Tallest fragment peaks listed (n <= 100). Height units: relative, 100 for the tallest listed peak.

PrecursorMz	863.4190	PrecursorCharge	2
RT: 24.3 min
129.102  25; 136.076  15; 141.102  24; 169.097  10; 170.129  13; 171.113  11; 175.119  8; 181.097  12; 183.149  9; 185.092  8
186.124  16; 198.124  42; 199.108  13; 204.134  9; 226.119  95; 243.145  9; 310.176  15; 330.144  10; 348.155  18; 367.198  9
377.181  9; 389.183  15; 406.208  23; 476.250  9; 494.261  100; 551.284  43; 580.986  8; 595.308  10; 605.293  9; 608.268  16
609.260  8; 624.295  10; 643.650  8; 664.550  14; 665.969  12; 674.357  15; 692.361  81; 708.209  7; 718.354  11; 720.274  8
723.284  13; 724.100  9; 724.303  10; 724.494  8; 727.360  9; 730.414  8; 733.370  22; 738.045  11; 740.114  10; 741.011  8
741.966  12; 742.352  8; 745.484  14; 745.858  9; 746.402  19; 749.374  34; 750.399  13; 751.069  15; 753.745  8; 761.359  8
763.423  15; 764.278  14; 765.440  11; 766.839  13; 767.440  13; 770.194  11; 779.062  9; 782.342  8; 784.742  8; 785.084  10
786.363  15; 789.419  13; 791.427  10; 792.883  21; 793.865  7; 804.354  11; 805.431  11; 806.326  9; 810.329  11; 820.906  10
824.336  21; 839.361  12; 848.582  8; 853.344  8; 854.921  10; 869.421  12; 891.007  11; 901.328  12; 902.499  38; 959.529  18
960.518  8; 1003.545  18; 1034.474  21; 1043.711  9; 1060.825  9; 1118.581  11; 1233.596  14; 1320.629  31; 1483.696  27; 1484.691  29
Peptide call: [Carbamidomethyl]-GKYSDDTPLPTPSYK (low); else GK[Carbamidomethyl]YSDDTPLPTPSYK (very low)
Positional isomers that this scan does not fully resolve.
Precursor neutral mass: 1724.823 Da
Peak labels, assuming the first: 310.176 y2 +YK; 494.261 y4 +PS; 595.308 y5 +T; 692.361 y6 +P; 902.499 y8 +PL; 1003.545 y9 +T; 1118.581 y10 +D; 1233.596 y11 +D; 1320.629 y12 +S; 1483.696 y13 +Y; 742.352 y13^2; 243.145 b2 +[Carbamidomethyl]-GK; 406.208 b3 +Y; 608.268 b5 +SD; 824.336 b7 +DT; 1034.474 b9 +PL; 129.102 y1-18; 476.250 y4-18; 674.357 y6-18; 226.119 b2-17; 389.183 b3-17; 806.326 b7-18; 171.113 internal TP-28; 181.097 internal TP-18; 185.092 internal PS; 199.108 internal TP; 330.144 internal PSY-18; 348.155 internal PSY; 136.076 imm(Y); 1484.691 y13+i

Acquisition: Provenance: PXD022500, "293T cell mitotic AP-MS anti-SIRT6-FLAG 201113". Sample from Homo sapiens. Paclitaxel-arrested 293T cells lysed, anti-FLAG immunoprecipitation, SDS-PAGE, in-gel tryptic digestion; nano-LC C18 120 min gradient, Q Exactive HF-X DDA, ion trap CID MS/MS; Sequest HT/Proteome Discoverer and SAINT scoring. The sample: strain: HEK293T; material: cells; treatment: paclitaxel (mitotic arrest); time: mitosis; medium: DMEM with 10% fetal bovine serum; extract: anti-FLAG immunoprecipitation, in-gel digest. For digestion, trypsin was used. The fragmentation method was HCD.